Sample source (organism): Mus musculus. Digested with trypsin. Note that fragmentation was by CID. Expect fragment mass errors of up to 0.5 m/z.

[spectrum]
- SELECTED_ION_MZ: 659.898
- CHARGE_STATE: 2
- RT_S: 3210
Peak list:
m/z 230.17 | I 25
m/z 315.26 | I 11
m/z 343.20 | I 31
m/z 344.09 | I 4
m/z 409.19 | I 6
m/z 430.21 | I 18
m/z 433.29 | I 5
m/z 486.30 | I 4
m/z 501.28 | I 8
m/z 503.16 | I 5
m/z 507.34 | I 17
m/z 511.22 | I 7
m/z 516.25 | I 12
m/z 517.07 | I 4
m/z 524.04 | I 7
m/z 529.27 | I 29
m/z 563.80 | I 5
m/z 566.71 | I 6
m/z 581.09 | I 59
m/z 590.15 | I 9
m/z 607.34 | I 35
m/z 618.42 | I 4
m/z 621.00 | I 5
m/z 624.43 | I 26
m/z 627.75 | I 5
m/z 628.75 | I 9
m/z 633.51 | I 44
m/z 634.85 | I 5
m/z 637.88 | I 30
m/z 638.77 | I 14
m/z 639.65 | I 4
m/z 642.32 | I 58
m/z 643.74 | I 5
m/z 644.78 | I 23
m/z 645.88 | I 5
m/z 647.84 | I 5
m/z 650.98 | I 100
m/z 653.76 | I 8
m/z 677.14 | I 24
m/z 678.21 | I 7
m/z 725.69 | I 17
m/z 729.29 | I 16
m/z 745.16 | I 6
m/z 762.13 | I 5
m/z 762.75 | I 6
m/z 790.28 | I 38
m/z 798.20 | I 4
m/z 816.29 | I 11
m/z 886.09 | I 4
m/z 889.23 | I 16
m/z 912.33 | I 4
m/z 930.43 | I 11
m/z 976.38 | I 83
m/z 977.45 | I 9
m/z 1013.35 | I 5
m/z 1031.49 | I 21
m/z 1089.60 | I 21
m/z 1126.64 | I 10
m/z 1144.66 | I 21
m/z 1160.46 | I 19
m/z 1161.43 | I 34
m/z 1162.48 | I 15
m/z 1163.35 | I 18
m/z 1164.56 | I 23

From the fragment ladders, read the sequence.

Precursor m/z = 659.898, charge = 2+, neutral mass = 1317.781 Da.

y series, read from the C-terminus, beginning at water plus a proton (19.018):
y ion 503.16: +484.14 = residues left unassigned
y ion 590.15: +86.99 = S
y ion 677.14: +86.99 = S
y ion 790.28: +113.14 = L/I
y ion 889.23: +98.95 = V
y ion 976.38: +87.15 = S
Delta (MH+ - last y): 342.41 = L/I with the terminal +229.16

b ladder, read from the N-terminal end, beginning with a proton (1.007):
b1 343.20: +342.19 = L/I with the terminal +229.16
b2 430.21: +87.01 = S
b3 529.27: +99.06 = V
b4 642.32: +113.05 = L/I
b5 729.29: +86.97 = S
b6 816.29: +87.00 = S
b7 930.43: +114.14 = N
b8 1031.49: +101.06 = T
b9 1144.66: +113.17 = L/I
Subtract the last b ion from the whole peptide (MH+, less water): 156.12 = R

The matched peptide reads [TMT6plex]-LSVISSNTLR and has a calculated mass of 1317.782 Da. Note that the steps do not separate L from I.

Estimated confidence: 99%
Explained peaks: 315.26 [a(1)], 343.20 [b(1)], 430.21 [b(2)], 486.30 [y(4)-17], 501.28 [a(3)], 503.16 [y(4)], 511.22 [b(3)-18], 529.27 [b(3)], 590.15 [y(5)], 624.43 [b(4)-18], 642.32 [b(4)], 650.98 [p-18(2+)], 677.14 [y(6)], 678.21 [y(6)+i], 729.29 [b(5)], 790.28 [y(7)], 816.29 [b(6)], 889.23 [y(8)], 912.33 [b(7)-18], 930.43 [b(7)], 976.38 [y(9)], 977.45 [y(9)+i], 1013.35 [b(8)-18], 1031.49 [b(8)], 1126.64 [b(9)-18], 1144.66 [b(9)]